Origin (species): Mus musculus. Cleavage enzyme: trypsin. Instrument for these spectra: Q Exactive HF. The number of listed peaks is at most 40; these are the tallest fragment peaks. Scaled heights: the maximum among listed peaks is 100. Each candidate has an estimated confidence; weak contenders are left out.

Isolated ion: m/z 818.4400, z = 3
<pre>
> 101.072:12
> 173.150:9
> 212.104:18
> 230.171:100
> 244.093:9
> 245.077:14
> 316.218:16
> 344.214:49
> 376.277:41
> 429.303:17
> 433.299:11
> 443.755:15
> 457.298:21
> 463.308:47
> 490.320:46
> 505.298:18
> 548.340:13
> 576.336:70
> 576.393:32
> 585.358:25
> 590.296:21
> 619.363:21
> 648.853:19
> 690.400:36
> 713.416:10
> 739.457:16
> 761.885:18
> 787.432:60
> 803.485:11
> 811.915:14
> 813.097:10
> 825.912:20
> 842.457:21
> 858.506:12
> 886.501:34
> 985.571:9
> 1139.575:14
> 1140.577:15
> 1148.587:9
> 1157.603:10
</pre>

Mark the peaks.
y1 376.277 | y2 463.308 | y3 576.393 | y4 739.457 | b3 505.298 | b4 576.336 | b6 787.432 | b7 886.501 | b8 985.571 | a4 548.340 | a7 858.506 | imm(Q) 101.072 | intact tag 230.171

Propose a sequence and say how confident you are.
#1 (tmt)-AFGAPNVVEDEIDQYLSK(tmt) (99%)

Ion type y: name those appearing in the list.
y1, y2, y3 and y4.

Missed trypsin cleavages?
None present.

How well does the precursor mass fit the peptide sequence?
With a calculated m/z of 818.4370, the error comes to +3.7 ppm.

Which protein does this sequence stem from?
Nuclear protein localization protein 4 homolog (Nploc4, P60670), residues 99 to 116.